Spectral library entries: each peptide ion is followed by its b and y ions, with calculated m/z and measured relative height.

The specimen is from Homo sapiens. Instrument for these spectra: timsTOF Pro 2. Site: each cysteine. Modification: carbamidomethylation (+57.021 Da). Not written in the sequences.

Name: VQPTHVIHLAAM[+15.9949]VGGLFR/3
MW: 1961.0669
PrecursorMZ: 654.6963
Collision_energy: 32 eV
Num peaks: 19
426.235 5 b4
492.293 66 y4
513.298 82 b9²⁺
548.817 87 b10²⁺
549.314 46 y5
594.321 68 y11²⁺
648.383 76 y6
700.398 57 y13²⁺
768.927 50 y14²⁺
775.446 42 b7
795.418 27 y7
819.451 100 y15²⁺
866.455 40 y8
867.977 60 y16²⁺
912.505 45 b8
937.492 14 y9
1050.576 14 y10
1187.635 64 y11
1300.719 54 y12

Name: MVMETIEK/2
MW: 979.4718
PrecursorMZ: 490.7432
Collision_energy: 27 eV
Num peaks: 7
276.155 69 y2
389.239 90 y3
490.287 52 y4
619.330 50 y5
705.331 64 b6
750.370 100 y6
849.439 54 y7

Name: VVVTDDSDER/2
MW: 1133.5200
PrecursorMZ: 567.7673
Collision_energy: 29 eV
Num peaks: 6
506.221 52 y4
621.247 48 y5
736.274 58 y6
837.322 98 y7
936.391 100 y8
1035.459 78 y9

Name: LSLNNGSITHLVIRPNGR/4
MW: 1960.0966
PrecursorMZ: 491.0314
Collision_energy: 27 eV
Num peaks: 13
443.236 67 y4
462.791 78 y8²⁺
531.320 100 y9²⁺
581.844 60 y10²⁺
599.337 31 y5
638.386 64 y11²⁺
681.891 34 b13²⁺
681.902 94 y12²⁺
710.413 96 y13²⁺
759.941 55 b14²⁺
767.434 74 y14²⁺
811.490 21 y7
824.456 71 y15²⁺

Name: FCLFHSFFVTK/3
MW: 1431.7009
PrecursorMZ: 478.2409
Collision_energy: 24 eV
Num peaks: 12
308.106 23 b2
421.190 100 b3
494.297 20 y4
506.766 40 y8²⁺
563.308 59 y9²⁺
641.366 40 y5
643.324 72 y10²⁺
643.805 27 b10²⁺
728.398 41 y6
792.350 56 b6
865.457 47 y7
1012.525 59 y8

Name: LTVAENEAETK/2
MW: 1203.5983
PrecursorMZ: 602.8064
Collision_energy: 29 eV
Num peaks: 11
248.160 47 y2
314.207 37 b3
448.240 59 y4
628.330 5 b6
691.326 28 y6
757.373 36 b7
820.368 100 y7
891.405 90 y8
957.452 57 b9
990.474 55 y9
1091.521 64 y10

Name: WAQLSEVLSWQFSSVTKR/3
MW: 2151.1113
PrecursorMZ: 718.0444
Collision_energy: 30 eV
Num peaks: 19
386.182 29 b3
412.735 100 y7²⁺
499.266 42 b4
586.298 28 b5
590.362 44 y5
613.320 5 y10²⁺
669.862 86 y11²⁺
677.394 29 y6
715.341 48 b6
719.396 47 y12²⁺
783.917 44 y13²⁺
824.462 37 y7
827.433 83 y14²⁺
883.975 67 y15²⁺
927.493 18 b8
948.005 41 y16²⁺
952.521 40 y8
983.523 43 y17²⁺
1225.632 27 y10

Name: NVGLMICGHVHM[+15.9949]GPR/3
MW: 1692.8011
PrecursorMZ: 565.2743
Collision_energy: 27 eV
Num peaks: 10
271.140 45 b3
476.229 44 y4
541.268 55 b10²⁺
590.279 39 y10²⁺
613.287 36 y5
655.799 87 y11²⁺
740.852 100 y13²⁺
906.436 31 y8
1066.467 31 y9
1179.551 28 y10

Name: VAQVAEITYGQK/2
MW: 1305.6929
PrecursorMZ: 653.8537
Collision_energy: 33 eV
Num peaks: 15
299.171 59 b3
332.193 56 y3
398.240 21 b4
495.256 33 y4
596.304 28 y5
598.320 5 b6
709.388 41 y6
838.430 61 y7
909.468 100 y8
975.515 14 b9
1008.536 31 y9
1032.536 26 b10
1136.595 20 y10
1160.595 28 b11
1207.632 4 y11

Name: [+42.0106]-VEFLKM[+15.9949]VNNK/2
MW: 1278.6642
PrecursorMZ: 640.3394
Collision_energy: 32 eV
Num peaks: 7
261.156 68 y2
375.199 100 y3
418.197 58 b3
474.267 71 y4
749.397 45 y6
806.412 72 b6
905.480 32 b7

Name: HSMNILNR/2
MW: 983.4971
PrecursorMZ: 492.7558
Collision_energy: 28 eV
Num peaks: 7
356.139 76 b3
470.182 26 b4
583.266 62 b5
629.373 71 y5
760.413 100 y6
810.393 50 b7
847.445 48 y7